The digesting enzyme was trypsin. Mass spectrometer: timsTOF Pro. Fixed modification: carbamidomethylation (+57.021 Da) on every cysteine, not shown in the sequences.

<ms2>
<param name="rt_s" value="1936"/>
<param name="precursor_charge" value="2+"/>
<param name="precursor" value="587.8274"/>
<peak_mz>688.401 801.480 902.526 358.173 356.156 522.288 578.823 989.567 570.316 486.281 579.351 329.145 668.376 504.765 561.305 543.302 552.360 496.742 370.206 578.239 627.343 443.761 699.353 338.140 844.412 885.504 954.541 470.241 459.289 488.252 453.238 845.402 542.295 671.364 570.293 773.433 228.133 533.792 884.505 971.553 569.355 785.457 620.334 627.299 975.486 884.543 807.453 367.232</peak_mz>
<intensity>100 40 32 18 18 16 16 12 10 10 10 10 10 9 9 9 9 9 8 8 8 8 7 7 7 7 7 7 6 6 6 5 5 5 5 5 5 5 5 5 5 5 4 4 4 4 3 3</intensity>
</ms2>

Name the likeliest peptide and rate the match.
{"GGASTLTQQLAK": "99%"}

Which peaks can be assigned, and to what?
459.289 is y4+ | 688.401 is y6+ | 801.480 is y7+ | 902.526 is y8+ | 989.567 is y9+ | 844.412 is b9+ | 570.316 is y5-NH3+ | 671.364 is y6-NH3+ | 885.504 is y8-NH3+ | 971.553 is y9-H2O+ | 486.281 is y9-H2O++ | 522.288 is y10-NH3++ | 356.156 is b5-H2O+ | 570.293 is b7-H2O+ | 578.823 is prec-H2O++ | 358.173 is internal TQQ | 370.206 is internal QQL

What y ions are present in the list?
y4, y6, y7, y8 and y9.

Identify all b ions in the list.
b9.